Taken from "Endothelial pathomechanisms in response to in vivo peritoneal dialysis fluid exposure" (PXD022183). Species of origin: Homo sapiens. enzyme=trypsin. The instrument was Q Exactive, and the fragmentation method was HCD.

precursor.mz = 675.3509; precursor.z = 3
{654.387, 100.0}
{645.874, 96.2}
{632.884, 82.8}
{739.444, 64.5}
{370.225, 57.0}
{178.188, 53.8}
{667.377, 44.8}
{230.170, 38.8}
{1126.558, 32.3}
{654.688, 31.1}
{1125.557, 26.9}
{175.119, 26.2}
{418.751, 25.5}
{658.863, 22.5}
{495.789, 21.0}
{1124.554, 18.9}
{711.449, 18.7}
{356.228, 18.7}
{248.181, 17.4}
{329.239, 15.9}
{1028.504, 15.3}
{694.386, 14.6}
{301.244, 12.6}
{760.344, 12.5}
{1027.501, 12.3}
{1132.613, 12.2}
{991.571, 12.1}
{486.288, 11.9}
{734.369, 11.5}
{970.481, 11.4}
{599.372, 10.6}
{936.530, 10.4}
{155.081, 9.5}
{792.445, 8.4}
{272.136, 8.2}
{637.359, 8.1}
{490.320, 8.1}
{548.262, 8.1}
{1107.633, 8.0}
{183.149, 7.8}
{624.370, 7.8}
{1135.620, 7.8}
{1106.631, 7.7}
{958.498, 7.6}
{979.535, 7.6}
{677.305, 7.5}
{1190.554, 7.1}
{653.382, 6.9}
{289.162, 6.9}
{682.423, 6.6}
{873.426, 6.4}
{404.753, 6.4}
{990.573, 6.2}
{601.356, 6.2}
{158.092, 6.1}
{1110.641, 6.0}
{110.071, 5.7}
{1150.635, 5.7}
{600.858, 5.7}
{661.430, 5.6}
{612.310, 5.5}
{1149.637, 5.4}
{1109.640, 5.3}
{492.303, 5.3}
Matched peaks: 158.092 -> y1-NH3 | 175.119 -> y1 | 230.170 -> cleaved tag | 272.136 -> y3-NH3 | 289.162 -> y3 | 370.225 -> b6(2+) | 418.751 -> b7(2+) | 495.789 -> b9(2+) | 548.262 -> y5 | 600.858 -> b11(2+) | 601.356 -> b11(2+) 13C | 677.305 -> y6 | 682.423 -> b5 | 711.449 -> a6 | 739.444 -> b6 | 760.344 -> y7-CH4SO | 873.426 -> y8-CH4SO | 970.481 -> y9-CH4SO | 990.573 -> b9 | 1027.501 -> y10-CH4SO | 1028.504 -> y10-CH4SO 13C | 1124.554 -> y11-CH4SO
Match: (+229.16)-R(+28.03)GGPGGPPGPLM(+15.99)EQMGGR
Reliability: 0.80
Alternatives: none of these [0.20]
Observed mass: 2023.031 Da